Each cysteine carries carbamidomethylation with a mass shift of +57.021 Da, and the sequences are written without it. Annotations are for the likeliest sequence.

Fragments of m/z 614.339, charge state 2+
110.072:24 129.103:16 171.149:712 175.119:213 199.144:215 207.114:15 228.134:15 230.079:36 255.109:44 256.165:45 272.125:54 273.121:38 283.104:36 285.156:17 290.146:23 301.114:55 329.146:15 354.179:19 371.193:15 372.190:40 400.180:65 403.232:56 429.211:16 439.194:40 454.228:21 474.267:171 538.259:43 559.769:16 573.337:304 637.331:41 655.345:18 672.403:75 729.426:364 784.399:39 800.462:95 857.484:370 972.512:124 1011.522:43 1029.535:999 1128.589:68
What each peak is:
| m/z | ion |
|---|---|
| 171.149 | a2+ |
| 175.119 | y1+ |
| 199.144 | b2+ |
| 228.134 | int. AGV |
| 230.079 | int. GDG |
| 256.165 | b3+ |
| 272.125 | int. VGD |
| 273.121 | y2-NH3+ |
| 285.156 | int. GAGV |
| 290.146 | y2+ |
| 301.114 | int. GDGA |
| 329.146 | int. VGDG |
| 371.193 | b4+ |
| 403.232 | y3+ |
| 474.267 | y4+ |
| 538.259 | b7-H2O+ |
| 573.337 | y5+ |
| 637.331 | b8-H2O+ |
| 655.345 | b8+ |
| 672.403 | y6+ |
| 729.426 | y7+ |
| 800.462 | y8+ |
| 857.484 | y9+ |
| 972.512 | y10+ |
| 1011.522 | y11-H2O+ |
| 1029.535 | y11+ |
Matches:
1. VVGDGAGVVALDR [0.99]
Formula: C52H90N16O18; Calculated mass: 1226.6619 Da; Share of listed intensity explained: 90%; Bonds covered: 11 of 12; Species: Homo sapiens; Precursor neutral mass: 1226.663 Da; Residues whose order the peaks leave open: none

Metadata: Sampled organism(s): Homo sapiens. Fragmentation mode: HCD.